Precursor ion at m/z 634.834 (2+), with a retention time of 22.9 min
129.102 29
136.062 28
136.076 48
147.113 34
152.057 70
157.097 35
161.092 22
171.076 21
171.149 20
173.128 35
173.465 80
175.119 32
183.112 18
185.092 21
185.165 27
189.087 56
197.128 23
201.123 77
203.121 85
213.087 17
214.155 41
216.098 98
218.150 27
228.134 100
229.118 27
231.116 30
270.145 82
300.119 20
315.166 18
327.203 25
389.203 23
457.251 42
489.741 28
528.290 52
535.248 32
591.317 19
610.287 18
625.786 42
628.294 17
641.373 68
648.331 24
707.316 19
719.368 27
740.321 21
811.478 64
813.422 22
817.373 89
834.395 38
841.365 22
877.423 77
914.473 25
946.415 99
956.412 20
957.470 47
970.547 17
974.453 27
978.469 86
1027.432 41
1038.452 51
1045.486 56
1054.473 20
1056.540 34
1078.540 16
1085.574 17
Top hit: SPDGTGIIAGGPAR
Certainty: 0.99
Elemental formula: C53H89N17O19
Theoretical neutral mass: 1267.6521 Da
Intensity explained: 15%
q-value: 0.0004
Measured neutral mass: 1267.653 Da
Order not fixed by the main ion series: G4-T5, G6-I7, G10-A13
Peak assignments: y1 (175.119) | y5 (457.251) | y6 (528.290) | y7 (641.373) | y9 (811.478) | y13^2 (591.317) | b2 (185.092) | b3 (300.119) | b7 (628.294) | b7-H2O (610.287) | a2 (157.097)
Further peaks fit a co-eluting peptide: STVTGLEM(ox)FHK [z=2] - y1 (147.113) | b2 (189.087) | b4 (389.203) | y5 (707.316) | y7 (877.423) | y8 (978.469)

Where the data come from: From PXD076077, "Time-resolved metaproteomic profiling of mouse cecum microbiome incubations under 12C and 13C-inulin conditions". Proteins were digested with trypsin. The peptide ions were fragmented by HCD; the mass spectrometer was Orbitrap Fusion.